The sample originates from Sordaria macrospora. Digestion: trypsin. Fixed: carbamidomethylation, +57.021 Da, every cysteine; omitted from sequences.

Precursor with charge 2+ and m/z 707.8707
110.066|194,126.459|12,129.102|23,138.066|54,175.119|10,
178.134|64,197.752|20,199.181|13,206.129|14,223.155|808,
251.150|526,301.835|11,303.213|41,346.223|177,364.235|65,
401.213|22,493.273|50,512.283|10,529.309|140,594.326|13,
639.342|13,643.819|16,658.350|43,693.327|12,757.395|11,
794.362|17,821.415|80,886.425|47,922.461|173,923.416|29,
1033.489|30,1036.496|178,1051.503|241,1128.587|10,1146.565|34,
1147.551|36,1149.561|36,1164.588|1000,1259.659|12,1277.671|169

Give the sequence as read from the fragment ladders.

Precursor neutral mass is 1413.727 Da (m/z 707.8707, charge state 2+).

y ladder, starting at 19.018 for water plus a proton, read from the C-terminus:
y2 303.213: +284.195 = a gap, perhaps K + R
y4 529.309: +226.096 = a gap, perhaps E + P
y5 658.350: +129.041 = E
y6 821.415: +163.065 = Y
y7 922.461: +101.046 = T
y8 1051.503: +129.042 = E
y9 1164.588: +113.085 = L/I
y10 1277.671: +113.083 = L/I
MH+ exceeds the last y ion by 137.06, corresponding to H

b ions, from the N-terminus, starting at a proton (1.007):
b2 251.150: +250.143 = a gap, perhaps H + L/I
b3 364.235: +113.085 = L/I
b4 493.273: +129.038 = E
b5 594.326: +101.053 = T
b7 886.425: +292.099 = a gap, perhaps E + Y

Sequence with mass gaps: HLLETYE<gap 226.096><gap 284.195>. L stands for leucine or isoleucine, which have the same mass.

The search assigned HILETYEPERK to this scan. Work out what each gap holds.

PE weighs 226.095, for the gap of 226.096.
RK weighs 284.196, for the gap of 284.195.
Its calculated mass is 1413.725 Da, and the precursor gives 1413.727.

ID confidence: 99%
Peaks accounted for:
129.10: y1-H2O
223.16: a2
251.15: b2
303.21: y2
346.22: b3-H2O
364.24: b3
493.27: b4
512.28: y4-NH3
529.31: y4
594.33: b5
639.34: y10++
658.35: y5
821.42: y6
886.43: b7
922.46: y7
1033.49: y8-H2O
1051.50: y8
1147.55: y9-NH3
1164.59: y9
1259.66: y10-H2O
1277.67: y10